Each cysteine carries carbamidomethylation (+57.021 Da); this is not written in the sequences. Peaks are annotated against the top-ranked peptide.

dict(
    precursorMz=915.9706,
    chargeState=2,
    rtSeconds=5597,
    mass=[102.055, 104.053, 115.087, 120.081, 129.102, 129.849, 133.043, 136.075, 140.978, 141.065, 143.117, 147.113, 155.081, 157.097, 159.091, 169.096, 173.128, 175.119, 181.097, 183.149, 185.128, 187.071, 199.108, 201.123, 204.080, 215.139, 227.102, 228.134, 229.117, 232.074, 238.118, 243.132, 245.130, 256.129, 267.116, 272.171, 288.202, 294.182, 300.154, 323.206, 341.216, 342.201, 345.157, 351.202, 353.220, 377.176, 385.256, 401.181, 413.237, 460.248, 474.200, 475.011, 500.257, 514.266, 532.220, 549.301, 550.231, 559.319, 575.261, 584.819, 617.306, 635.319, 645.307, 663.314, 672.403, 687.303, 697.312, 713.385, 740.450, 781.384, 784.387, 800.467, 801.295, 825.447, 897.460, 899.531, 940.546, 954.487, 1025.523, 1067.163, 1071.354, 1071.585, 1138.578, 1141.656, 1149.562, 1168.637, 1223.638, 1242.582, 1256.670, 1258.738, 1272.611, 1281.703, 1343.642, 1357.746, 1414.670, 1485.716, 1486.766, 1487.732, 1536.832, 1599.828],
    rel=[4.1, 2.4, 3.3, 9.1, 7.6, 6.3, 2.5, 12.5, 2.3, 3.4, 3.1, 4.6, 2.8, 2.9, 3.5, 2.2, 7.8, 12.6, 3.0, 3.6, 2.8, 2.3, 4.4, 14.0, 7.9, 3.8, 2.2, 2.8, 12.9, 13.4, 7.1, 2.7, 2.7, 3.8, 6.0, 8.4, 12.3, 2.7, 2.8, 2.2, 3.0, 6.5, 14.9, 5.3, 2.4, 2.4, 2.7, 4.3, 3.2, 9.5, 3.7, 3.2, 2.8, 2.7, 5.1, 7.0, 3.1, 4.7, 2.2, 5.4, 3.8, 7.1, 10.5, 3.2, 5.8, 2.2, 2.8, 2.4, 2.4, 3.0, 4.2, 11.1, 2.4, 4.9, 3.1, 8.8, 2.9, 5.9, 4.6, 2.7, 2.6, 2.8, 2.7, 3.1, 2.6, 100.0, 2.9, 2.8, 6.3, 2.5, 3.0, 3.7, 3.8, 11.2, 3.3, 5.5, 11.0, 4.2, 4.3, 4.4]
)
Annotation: b3 (345.157); b2 (232.074); y1 (175.119); y2 (288.202); y7 (800.467); y13 (1486.766); y4 (460.248); y8 (899.531); a2 (204.080); int ELV (342.201); y11 (1256.670); y6 (672.403); y5 (559.319); immonium E (102.055); b4 (474.200); y10 (1141.656); b11 (1272.611); int LVQ (341.216); a1 (133.043)
Potential peptides:
1) CALETDELVQIVGDIR [almost certain]
Modified residues: only the fixed ones; Chemical formula: C77H131N21O28S; Mass error: +4.0 ppm; Share of listed intensity explained: 25%; Bonds covered: 12 of 15; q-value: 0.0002; Observed mass: 1829.927 Da; Order taken from the database: C1-A2, E7-L8, G13-D14

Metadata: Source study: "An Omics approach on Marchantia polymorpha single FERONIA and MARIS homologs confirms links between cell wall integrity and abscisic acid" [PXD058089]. Organism of origin: Marchantia polymorpha. The sample: run type: fraction series; material: thallus with rhizoids; pooled conditions: Tak-1, Tak-2, Mpfer-1, Mpmri-1; extract: strong cation exchange fractionation; fraction: SCX fraction 7. The protein sample was treated with trypsin for digestion. Spectra were acquired by HCD fragmentation; the instrument was Q Exactive Plus.